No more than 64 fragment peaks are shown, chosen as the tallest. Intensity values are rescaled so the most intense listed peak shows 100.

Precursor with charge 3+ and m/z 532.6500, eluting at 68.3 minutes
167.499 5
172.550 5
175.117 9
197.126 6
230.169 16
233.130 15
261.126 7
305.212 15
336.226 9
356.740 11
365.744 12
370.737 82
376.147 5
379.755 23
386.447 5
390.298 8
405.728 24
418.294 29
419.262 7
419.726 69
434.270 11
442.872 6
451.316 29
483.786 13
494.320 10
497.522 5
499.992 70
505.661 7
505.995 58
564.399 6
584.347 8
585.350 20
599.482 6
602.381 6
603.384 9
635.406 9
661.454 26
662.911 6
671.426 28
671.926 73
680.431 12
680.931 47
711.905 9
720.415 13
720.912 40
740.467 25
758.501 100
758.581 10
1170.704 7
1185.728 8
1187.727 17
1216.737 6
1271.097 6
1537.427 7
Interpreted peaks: {"y1": 451.316, "y2": 564.399, "y3": 661.454, "y4": 758.501, "y4++": 379.755, "b1": 418.294, "b3++": 336.226, "b4++": 419.726, "b4-H3PO4": 740.467, "b4-H3PO4++": 370.737, "b5-H3PO4++": 419.262, "a1": 390.298, "precursor-H3PO4+++": 499.992, "cleaved tag": 305.212}
Candidate: (tmtpro)-LPRS(ph)PPLK(tmtpro) (0.50); else (tmtpro)-LPRS(ph)PPIK(tmtpro) (0.50)
Observed mass: 1594.928 Da

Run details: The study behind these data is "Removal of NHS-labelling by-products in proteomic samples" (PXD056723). The study covers Homo sapiens and Bos taurus. Peptides were produced with trypsin as the protease. Spectra were acquired by HCD fragmentation; the instrument was Orbitrap Ascend.